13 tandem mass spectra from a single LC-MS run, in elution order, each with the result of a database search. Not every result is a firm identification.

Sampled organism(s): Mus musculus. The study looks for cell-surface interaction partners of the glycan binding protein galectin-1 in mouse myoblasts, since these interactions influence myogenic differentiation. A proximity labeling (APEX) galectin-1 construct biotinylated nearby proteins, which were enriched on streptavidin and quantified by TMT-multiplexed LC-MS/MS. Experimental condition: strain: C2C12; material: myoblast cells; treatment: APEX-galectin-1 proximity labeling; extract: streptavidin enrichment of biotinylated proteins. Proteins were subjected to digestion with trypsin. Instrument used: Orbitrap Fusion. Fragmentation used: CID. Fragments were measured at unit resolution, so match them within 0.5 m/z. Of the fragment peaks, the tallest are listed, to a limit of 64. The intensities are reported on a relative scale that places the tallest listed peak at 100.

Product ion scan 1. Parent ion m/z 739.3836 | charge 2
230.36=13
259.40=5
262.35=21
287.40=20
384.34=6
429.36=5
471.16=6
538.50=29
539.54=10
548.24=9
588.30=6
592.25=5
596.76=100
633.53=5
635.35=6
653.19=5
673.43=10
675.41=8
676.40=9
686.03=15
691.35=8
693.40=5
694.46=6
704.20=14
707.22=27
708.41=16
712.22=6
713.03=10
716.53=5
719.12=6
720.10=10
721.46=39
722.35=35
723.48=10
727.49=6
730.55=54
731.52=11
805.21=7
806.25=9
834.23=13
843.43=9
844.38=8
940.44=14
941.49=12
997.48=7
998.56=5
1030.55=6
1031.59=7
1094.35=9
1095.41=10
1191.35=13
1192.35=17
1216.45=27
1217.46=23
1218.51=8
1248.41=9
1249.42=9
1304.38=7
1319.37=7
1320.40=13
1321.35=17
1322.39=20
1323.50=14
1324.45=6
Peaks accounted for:
596.76: y(12)^2+
538.50: b(4)
262.35: y(2)
287.40: b(1)
940.44: y(9)
539.54: b(4) 13C
673.43: y(6)
843.43: y(8)
548.24: y(11)^2+
997.48: y(10)
1030.55: b(9)
635.35: b(5)
384.34: b(2)
471.16: y(9)^2+
259.40: a(1)
998.56: y(10) 13C
Putative IDs: {"(tmt)-GPPGPP(ox)GPQGESR": "likely"}

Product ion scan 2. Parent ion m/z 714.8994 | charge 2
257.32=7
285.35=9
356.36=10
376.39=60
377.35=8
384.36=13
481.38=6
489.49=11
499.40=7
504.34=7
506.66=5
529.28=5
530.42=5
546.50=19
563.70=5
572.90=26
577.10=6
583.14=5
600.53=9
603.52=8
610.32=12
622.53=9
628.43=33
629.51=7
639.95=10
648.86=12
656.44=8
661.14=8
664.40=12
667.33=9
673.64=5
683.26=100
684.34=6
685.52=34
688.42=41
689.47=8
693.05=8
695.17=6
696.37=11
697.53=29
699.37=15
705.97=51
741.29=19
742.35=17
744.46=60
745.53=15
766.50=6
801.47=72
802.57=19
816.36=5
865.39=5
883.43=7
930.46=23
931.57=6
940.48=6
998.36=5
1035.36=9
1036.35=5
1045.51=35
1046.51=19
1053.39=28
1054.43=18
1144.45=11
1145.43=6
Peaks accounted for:
801.47: y(6)
376.39: y(1)
744.46: y(5)
705.97: parent-18^2+
1045.51: y(8)
685.52: b(8)
628.43: b(7)
1053.39: b(12)
572.90: y(9)^2+
930.46: y(7)
546.50: y(3)
802.57: y(6) 13C
1046.51: y(8) 13C
1054.43: b(12) 13C
745.53: y(5) 13C
384.36: b(5)
610.32: b(7)-18
489.49: y(2)
1144.45: y(9)
356.36: a(5)
285.35: b(4)
667.33: b(8)-18
622.53: y(10)^2+
377.35: y(1) 13C
499.40: b(6)
883.43: b(10)
257.32: a(4)
931.57: y(7) 13C
1145.43: y(9) 13C
481.38: b(6)-18
940.48: b(11)
529.28: y(3)-17
865.39: b(10)-18
Putative IDs: {"GGAVVDEGPTGIK(tmt)": "confident"}

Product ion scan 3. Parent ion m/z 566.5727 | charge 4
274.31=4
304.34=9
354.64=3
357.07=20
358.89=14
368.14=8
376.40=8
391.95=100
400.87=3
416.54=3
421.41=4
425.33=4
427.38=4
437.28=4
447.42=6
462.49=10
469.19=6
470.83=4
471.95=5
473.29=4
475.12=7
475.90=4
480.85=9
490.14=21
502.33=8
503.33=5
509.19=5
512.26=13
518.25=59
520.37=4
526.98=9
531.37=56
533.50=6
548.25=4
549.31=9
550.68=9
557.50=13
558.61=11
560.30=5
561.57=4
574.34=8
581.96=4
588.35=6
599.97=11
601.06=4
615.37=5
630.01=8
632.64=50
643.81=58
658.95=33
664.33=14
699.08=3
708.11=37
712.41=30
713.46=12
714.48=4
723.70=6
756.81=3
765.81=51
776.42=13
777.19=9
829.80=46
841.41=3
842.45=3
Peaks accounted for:
518.25: b(10)^3+
643.81: y(9)^2+
765.81: y(11)^2+
708.11: y(10)^2+
658.95: y(13)^3+
712.41: y(6)
490.14: b(7)^2+
664.33: b(14)^3+
776.42: b(10)^2+
713.46: y(6) 13C
599.97: y(8)^2+
550.68: b(11)^3+
630.01: y(12)^3+
502.33: y(4)
615.37: y(5)
274.31: y(2)
841.41: y(7)
Putative IDs: {"AAFSK(tmt)DESK(tmt)EPIVEVR": "confident"}

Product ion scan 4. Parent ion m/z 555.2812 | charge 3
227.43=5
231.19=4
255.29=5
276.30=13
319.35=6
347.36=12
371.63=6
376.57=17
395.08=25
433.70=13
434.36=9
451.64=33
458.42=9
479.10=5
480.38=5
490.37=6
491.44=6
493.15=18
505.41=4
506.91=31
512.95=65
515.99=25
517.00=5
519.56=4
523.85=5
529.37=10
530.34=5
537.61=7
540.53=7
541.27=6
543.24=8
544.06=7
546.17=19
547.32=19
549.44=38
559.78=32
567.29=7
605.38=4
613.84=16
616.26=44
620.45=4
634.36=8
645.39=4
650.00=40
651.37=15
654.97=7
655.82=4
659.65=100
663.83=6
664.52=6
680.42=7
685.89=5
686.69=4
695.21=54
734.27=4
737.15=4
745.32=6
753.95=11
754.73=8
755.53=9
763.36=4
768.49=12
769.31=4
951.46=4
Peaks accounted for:
659.65: y(9)^2+
512.95: y(11)^3+
695.21: y(10)^2+
616.26: y(8)^2+
549.44: parent-18^3+
451.64: y(5)^2+
559.78: y(7)^2+
515.99: y(6)^2+
395.08: y(4)^2+
376.57: y(1)
651.37: y(3)
276.30: b(3)
347.36: b(4)
768.49: y(11)^2+
529.37: b(6)-18
434.36: b(5)
763.36: b(8)
Putative IDs: {"GAFASLSELHC(cam)DK(tmt)": "confident"}

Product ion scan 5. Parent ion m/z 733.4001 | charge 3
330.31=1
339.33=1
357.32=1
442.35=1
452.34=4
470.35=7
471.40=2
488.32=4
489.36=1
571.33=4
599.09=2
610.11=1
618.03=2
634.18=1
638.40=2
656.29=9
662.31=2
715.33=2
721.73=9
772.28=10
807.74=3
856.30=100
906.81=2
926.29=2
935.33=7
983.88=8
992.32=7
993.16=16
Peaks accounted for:
856.30: y(13)^2+
772.28: y(11)^2+
656.29: b(7)
983.88: y(16)-18^2+ or y(16)-17^2+
470.35: b(5)-18
935.33: y(15)^2+
488.32: b(5)
571.33: y(13)^3+
807.74: y(12)^2+
906.81: y(14)^2+
471.40: b(5)-18 13C
489.36: b(5) 13C
Putative IDs: {"TLDGTPAPNIDK(tmt)TELVER": "probable"}

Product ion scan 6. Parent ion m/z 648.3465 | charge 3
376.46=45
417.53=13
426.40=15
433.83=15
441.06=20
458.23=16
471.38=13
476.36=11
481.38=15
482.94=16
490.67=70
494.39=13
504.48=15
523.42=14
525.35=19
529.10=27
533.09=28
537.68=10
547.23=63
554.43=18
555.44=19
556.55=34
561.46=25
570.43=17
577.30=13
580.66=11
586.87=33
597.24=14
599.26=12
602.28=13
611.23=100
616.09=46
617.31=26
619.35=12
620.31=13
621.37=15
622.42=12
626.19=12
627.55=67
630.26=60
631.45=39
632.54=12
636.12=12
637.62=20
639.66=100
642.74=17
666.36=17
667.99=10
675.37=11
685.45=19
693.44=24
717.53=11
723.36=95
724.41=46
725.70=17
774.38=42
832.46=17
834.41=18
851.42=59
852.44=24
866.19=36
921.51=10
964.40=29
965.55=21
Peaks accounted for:
611.23: b(8)^2+
639.66: b(9)^2+
723.36: y(7)
490.67: b(6)^2+
630.26: y(11)^2+
851.42: y(8)
724.41: y(7) 13C
866.19: y(13)^2+
556.55: y(10)^2+
964.40: y(9)
852.44: y(8) 13C
965.55: y(9) 13C
685.45: b(4)
666.36: y(6)
570.43: b(3)
832.46: b(5)
725.70: b(11)^2+
482.94: y(9)^2+
426.40: y(8)^2+
494.39: y(4)
667.99: b(10)^2+
Putative IDs: {"VIK(tmt)DFM(ox)IQGGDFTAR": "confident"}

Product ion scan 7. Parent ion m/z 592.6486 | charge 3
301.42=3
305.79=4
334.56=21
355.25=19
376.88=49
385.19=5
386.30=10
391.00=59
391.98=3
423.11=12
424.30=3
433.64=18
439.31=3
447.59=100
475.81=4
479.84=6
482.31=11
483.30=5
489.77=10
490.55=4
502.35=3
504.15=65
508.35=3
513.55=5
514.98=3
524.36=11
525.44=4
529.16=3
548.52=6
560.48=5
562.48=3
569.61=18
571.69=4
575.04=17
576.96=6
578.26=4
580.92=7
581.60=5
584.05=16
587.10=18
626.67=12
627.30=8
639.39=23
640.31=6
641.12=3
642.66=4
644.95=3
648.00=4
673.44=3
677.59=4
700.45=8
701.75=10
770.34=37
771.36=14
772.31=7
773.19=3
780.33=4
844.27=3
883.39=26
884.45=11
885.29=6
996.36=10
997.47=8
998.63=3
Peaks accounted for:
447.59: b(6)^2+
504.15: b(7)^2+
391.00: b(5)^2+
376.88: y(6)-18^2+
770.34: y(6)
883.39: y(7)
639.39: y(5)
334.56: b(4)^2+
569.61: b(8)^2+
575.04: y(10)-18^2+
584.05: y(10)^2+
771.36: y(6) 13C
423.11: y(3)
626.67: b(9)^2+
482.31: b(2)
884.45: y(7) 13C
524.36: y(4)
996.36: y(8)
489.77: y(8)-18^2+
997.47: y(8) 13C
640.31: y(5) 13C
483.30: b(2) 13C
525.44: y(4) 13C
780.33: b(5)
677.59: b(10)^2+
648.00: y(11)^2+
424.30: y(3) 13C
Putative IDs: {"(tmt)-N(deam)HQGLLLMDTTFR": "probable"}

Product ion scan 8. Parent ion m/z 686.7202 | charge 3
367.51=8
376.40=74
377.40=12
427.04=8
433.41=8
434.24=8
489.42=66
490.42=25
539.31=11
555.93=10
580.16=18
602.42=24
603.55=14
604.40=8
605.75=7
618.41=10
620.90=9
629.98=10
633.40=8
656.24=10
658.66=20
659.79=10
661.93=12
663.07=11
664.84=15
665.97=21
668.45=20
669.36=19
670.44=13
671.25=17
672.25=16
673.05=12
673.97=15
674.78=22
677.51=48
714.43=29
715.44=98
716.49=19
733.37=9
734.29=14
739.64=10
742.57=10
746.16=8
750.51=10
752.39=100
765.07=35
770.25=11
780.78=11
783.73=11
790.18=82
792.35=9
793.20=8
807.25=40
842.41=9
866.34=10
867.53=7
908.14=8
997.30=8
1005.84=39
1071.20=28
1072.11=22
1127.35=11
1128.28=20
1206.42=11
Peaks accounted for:
715.44: y(4)
376.40: y(1)
489.42: y(2)
716.49: y(4) 13C
377.40: y(1) 13C
866.34: b(6)
618.41: y(3)
427.04: y(5)^2+
867.53: b(6) 13C
Putative IDs: {"(tmt)-GGYMEVINLHPEIK(tmt)": "unlikely", "RAGGLM(ox)FNTGIGQHILK(tmt)": "unlikely"}
Different peptides fit this precursor.

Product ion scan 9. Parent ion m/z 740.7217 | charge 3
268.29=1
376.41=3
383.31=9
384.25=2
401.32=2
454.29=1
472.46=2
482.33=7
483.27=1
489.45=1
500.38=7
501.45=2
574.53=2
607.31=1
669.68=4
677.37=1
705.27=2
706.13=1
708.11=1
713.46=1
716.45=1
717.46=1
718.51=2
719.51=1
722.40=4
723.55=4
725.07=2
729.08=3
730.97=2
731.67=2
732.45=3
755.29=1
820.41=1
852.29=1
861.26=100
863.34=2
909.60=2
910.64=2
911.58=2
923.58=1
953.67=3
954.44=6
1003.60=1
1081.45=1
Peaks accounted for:
861.26: y(13)^2+
383.31: b(4)-18
500.38: b(5)
482.33: b(5)-18
954.44: y(15)^2+
669.68: y(16)^3+
376.41: y(1)
574.53: y(13)^3+
910.64: y(14)^2+
401.32: b(4)
384.25: b(4)-18 13C
501.45: b(5) 13C
483.27: b(5)-18 13C
Putative IDs: {"VDVSVPDVDVHGPDWNLK(tmt)": "confident"}

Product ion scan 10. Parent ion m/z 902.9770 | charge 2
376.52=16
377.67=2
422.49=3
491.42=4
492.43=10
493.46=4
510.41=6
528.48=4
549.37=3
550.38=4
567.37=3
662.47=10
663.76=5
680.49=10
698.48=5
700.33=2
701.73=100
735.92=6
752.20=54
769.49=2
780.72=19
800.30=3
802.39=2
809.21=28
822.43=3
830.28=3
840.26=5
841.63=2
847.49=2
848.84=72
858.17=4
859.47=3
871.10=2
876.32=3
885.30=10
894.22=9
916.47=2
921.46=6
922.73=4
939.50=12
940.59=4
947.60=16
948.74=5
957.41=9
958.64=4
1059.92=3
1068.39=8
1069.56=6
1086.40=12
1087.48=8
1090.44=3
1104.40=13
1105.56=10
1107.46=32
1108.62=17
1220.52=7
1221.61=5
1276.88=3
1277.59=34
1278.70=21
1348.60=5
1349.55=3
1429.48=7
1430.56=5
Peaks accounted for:
701.73: y(4)
848.84: y(5)
752.20: y(12)^2+
1277.59: y(9)
1107.46: y(7)
809.21: y(14)^2+
1278.70: y(9) 13C
780.72: y(13)^2+
1108.62: y(7) 13C
947.60: y(6)
1104.40: b(12)
1086.40: b(12)-18
939.50: b(11)-18
1105.56: b(12) 13C
957.41: b(11)
894.22: parent-18^2+
1087.48: b(12)-18 13C
1220.52: y(8)
1429.48: b(15)
698.48: b(9)
948.74: y(6) 13C
1430.56: b(15) 13C
840.26: b(10)-18
1221.61: y(8) 13C
1348.60: y(10)
940.59: b(11)-18 13C
491.42: y(2)
858.17: b(10)
1090.44: y(7)-17
859.47: y(15)^2+
1349.55: y(10) 13C
Putative IDs: {"STGGPGAGLC(cam)VFPLDK(tmt)": "confident"}

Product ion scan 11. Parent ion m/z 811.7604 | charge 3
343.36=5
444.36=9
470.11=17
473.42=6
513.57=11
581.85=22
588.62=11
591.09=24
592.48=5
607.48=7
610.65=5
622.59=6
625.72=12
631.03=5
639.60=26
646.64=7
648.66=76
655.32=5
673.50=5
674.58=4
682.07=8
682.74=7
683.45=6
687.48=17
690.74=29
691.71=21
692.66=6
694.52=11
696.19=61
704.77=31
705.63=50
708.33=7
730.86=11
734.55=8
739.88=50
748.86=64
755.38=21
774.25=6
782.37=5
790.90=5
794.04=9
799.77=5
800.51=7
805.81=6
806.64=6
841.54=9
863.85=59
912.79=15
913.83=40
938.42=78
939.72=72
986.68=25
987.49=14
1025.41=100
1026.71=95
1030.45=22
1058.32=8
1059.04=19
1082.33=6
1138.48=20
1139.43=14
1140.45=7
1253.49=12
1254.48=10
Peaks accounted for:
1025.41: y(9)
938.42: y(8)
648.66: b(10)^2+
748.86: b(12)^2+
863.85: y(13)^2+
913.83: b(15)^2+
704.77: b(11)^2+
986.68: y(15)^2+ or b(16)-18^2+
591.09: b(9)^2+ or b(6)-18
1030.45: y(16)^2+
755.38: y(18)^3+
1138.48: y(10)
1059.04: y(17)^2+
912.79: y(14)^2+
1139.43: y(10) 13C
1253.49: y(11)
694.52: y(6)
1254.48: y(11) 13C
444.36: y(4)
841.54: y(7)
708.33: b(7)
774.25: y(19)^3+
Putative IDs: {"LGFGSFVDK(tmt)DISPFSYTAPR": "confident"}

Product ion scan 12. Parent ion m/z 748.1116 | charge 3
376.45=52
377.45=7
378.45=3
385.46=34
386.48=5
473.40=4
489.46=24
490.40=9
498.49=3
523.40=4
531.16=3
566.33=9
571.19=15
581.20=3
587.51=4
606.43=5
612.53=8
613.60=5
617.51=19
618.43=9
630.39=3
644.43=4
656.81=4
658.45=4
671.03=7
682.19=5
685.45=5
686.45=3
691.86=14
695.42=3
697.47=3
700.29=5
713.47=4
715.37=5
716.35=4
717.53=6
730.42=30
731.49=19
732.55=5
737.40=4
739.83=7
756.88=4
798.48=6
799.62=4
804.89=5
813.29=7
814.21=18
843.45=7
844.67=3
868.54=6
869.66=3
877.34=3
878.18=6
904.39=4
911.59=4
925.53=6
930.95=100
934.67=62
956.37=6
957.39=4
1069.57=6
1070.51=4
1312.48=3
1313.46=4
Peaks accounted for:
930.95: y(6)
376.45: y(1)
730.42: y(4)
489.46: y(2)
617.51: y(3)
731.49: y(4) 13C
618.43: y(3) 13C
490.40: y(2) 13C
612.53: b(12)-18^2+
377.45: y(1) 13C
843.45: b(8)
1069.57: b(10)
715.37: b(7)
1070.51: b(10) 13C
713.47: y(4)-17
587.51: y(9)^2+
697.47: b(7)-18
531.16: b(5)
Putative IDs: {"VSQSEALQILTAASILQIK(tmt)": "confident"}

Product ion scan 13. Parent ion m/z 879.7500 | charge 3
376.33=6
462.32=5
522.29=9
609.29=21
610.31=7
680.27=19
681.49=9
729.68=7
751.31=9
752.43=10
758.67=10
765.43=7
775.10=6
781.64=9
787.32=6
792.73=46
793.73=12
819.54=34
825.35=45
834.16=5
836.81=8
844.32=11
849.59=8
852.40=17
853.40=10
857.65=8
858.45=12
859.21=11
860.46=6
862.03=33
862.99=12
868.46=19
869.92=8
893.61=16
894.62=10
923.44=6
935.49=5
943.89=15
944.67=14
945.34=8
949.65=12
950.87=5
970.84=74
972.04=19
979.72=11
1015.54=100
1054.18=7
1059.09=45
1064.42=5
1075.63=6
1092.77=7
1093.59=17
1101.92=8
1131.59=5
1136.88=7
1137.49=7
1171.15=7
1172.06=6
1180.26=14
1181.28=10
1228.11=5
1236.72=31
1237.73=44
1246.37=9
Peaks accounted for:
970.84: b(15)-18^2+
792.73: b(11)^2+
1236.72: b(21)-18^2+
609.29: y(6)
680.27: y(7)
852.40: y(9)
893.61: b(13)^2+
943.89: b(14)^2+
1180.26: b(20)-18^2+
949.65: b(6)
979.72: b(15)^2+
853.40: y(9) 13C
522.29: y(5)
751.31: y(8)
1101.92: b(18)^2+
765.43: b(4)
610.31: y(6) 13C
923.44: y(10)
1064.42: b(7)
Putative IDs: {"(tmt)-LC(cam)YVALDFENEMATAASSSSLE": "probable"}